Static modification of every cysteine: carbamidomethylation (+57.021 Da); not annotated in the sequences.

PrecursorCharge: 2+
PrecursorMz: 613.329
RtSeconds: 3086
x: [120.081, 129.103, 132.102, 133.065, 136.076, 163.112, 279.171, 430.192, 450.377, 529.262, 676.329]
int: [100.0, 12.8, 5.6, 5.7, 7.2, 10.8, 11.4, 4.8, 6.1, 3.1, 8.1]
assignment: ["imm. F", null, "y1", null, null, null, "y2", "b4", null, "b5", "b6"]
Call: DAKDVFLGTFL
Match confidence: 0.99
Not ruled out: none in contention
Modified residues: none | Chemical formula: C58H88N12O17 | Matched intensity: 76% | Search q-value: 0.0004 | Protein: Albumin (ALB, P35747) | Position in protein: 344-354 | Specificity: one end was not made by the enzyme | Residues the ladder does not order: D1-D4, L7-T9

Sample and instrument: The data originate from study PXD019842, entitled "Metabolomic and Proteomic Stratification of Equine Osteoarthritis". The sample originates from Equus caballus. Conditions of this sample: material: synovial fluid; extract: native (no depletion). Digestion of the proteins employed trypsin. Acquired on Q Exactive.